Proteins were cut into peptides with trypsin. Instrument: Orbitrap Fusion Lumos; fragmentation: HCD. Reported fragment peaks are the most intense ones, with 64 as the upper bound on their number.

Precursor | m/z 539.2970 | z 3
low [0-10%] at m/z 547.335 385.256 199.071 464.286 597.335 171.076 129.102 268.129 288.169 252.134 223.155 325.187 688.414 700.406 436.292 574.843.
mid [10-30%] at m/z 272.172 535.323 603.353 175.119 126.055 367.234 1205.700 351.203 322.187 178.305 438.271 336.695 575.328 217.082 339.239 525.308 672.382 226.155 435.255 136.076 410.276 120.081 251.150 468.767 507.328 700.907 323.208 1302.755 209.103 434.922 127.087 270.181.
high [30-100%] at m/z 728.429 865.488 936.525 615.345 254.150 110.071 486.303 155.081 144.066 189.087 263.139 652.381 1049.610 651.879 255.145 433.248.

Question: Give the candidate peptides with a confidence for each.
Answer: DTPPGVLAHLETLPR
Match confidence: very strong, 99%

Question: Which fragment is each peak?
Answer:
mz,ion
110.071,imm H
127.087,int PG-28
155.081,int PG
175.119,y1
189.087,a2
199.071,b2-18
209.103,int AH
217.082,b2
223.155,int HL-28
251.150,int HL
252.134,int PPG
254.150,int PGV
255.145,y2-17
270.181,int GVL
272.172,y2
322.187,int LAH
351.203,int PPGV
367.234,int PGVL
385.256,y3
433.248,y7^2+
434.922,y12^3+
435.255,y12^3+ isotope
438.271,int PGVLA
464.286,int PPGVL
468.767,y8^2+
486.303,y4
525.308,y9^2+
535.323,int PPGVLA
574.843,y10^2+
575.328,int PGVLAH
597.335,y5-18
603.353,y11^2+
615.345,y5
651.879,y12^2+
652.381,y12^2+ isotope
700.406,y13^2+
728.429,y6
865.488,y7
936.525,y8
1049.610,y9
1205.700,y11
1302.755,y12